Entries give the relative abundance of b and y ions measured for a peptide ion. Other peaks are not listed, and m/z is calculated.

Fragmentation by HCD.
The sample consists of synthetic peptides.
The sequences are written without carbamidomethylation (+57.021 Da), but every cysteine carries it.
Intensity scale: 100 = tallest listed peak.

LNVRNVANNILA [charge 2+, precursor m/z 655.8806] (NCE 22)
554.8147 <100> <b10++>
498.2727 <63> <b9++>
611.3568 <31> <b11++>
1108.6222 <31> <b10>
995.5381 <20> <b9>
203.1390 <19> <y2>
597.3467 <7> <b5>
767.4523 <6> <b7>
881.4952 <6> <b8>
696.4152 <3> <b6>
228.1343 <2> <b2>
441.2512 <2> <b8++>
316.2231 <1> <y3>

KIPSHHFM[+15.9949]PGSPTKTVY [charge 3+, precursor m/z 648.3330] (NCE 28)
851.4063 <100> <y15++>
242.1863 <20> <b2>
949.4989 <14> <y9>
497.7500 <9> <b8++>
182.0812 <7> <y1>
708.3926 <7> <y6>
907.9484 <6> <y16++>
475.2531 <5> <y9++>
717.3533 <5> <b13++>
781.4008 <5> <b14++>
281.1496 <4> <y2>
759.3639 <4> <y13++>
618.3032 <3> <b11++>
424.2323 <2> <b7++>
510.2922 <2> <y4>
690.8345 <2> <y12++>
700.3889 <2> <b6>
795.4247 <2> <y7>
802.8799 <2> <y14++>
831.9247 <2> <b15++>
1096.5343 <2> <y10>
382.1973 <1> <y3>
563.3300 <1> <b5>
881.4589 <1> <b16++>

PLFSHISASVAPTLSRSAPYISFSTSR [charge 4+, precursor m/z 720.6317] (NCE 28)
885.4626 <100> <y16++>
684.3311 <22> <y6>
920.9813 <22> <y17++>
470.7480 <13> <b9++>
590.6442 <13> <y16+++>
1110.5942 <10> <b11>
940.4887 <9> <b9>
450.2307 <8> <y4>
597.2991 <8> <y5>
836.9363 <8> <y15++>
911.9941 <8> <b18++>
1042.0522 <8> <b20++>
555.8007 <6> <b11++>
876.4756 <6> <b17++>
1039.5571 <6> <b10>
1093.0660 <6> <y21++>
427.2320 <5> <b8++>
520.2822 <5> <b10++>
582.3035 <5> <b5>
729.8704 <5> <y13++>
786.4125 <5> <y14++>
797.4152 <5> <y7>
695.3875 <4> <b6>
970.5154 <4> <y18++>
1014.0314 <4> <y19++>
175.1190 <3> <y1>
211.1441 <3> <b2>
391.7134 <3> <b7++>
529.2693 <3> <y9++>
853.4567 <3> <b8>
890.4609 <3> <y25+++>
291.6554 <2> <b5++>
348.1974 <2> <b6++>
363.1987 <2> <y3>
614.3232 <2> <y17+++>
686.3544 <2> <y12++>
782.4196 <2> <b7>
928.1556 <2> <y26+++>
1049.5500 <2> <y20++>
1057.5312 <2> <y9>
299.1532 <1> <y5++>
608.3318 <1> <b18+++>
812.4274 <1> <y23+++>
841.4381 <1> <y24+++>
960.4785 <1> <y8>
1098.5942 <1> <b21++>